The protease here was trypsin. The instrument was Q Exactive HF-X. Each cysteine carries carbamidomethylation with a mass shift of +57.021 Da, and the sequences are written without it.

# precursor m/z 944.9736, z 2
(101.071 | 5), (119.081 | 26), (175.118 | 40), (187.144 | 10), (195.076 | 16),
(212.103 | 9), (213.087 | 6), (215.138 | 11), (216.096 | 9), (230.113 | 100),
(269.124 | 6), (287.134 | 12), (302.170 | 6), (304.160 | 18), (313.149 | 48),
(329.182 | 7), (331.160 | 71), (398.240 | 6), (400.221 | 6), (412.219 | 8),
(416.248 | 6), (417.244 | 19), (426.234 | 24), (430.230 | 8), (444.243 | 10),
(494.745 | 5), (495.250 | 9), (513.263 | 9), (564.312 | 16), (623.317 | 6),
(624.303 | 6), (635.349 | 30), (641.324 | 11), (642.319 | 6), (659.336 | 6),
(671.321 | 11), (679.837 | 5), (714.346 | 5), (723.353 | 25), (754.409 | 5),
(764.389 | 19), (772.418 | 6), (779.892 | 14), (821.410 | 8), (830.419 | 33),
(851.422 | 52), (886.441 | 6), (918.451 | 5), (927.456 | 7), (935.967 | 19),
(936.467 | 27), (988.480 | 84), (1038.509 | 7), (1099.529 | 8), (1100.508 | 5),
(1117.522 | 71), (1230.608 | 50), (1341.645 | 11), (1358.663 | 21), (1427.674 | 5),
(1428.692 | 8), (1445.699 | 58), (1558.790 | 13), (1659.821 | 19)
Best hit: TQTLSQLEHSEAFIER (0.99)
Theoretical neutral mass: 1887.9327 Da; Bonds covered: 14 of 15; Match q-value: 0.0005; Observed mass: 1887.933 Da
Explained peaks: {"230.113": "b2", "988.480": "y8", "331.160": "b3", "1117.522": "y9", "1445.699": "y12", "851.422": "y7", "1230.608": "y10", "313.149": "b3-H2O", "175.118": "y1", "830.419": "y14²⁺", "635.349": "y5", "936.467": "parent-H2O²⁺+i", "723.353": "y12²⁺", "426.234": "b4-H2O", "1358.663": "y11", "935.967": "parent-H2O²⁺", "417.244": "y3", "1659.821": "y14", "764.389": "y6", "304.160": "y2", "564.312": "y4", "779.892": "y13²⁺", "1558.790": "y13", "287.134": "y2-NH3", "1341.645": "y11-NH3", "671.321": "y11-NH3²⁺", "641.324": "b6-H2O", "215.138": "internal TL", "187.144": "internal TL-CO", "444.243": "b4", "216.096": "internal SQ", "513.263": "b5-H2O", "212.103": "b2-H2O", "821.410": "y14-H2O²⁺", "430.230": "internal QTLS", "1038.509": "b9", "329.182": "internal LSQ", "659.336": "b6", "213.087": "b2-NH3", "302.170": "internal TLS", "772.418": "b7", "400.221": "y3-NH3", "416.248": "a4", "679.837": "y11²⁺", "1427.674": "y12-H2O", "494.745": "y8²⁺", "754.409": "b7-H2O", "714.346": "y12-H2O²⁺", "101.071": "immonium Q"}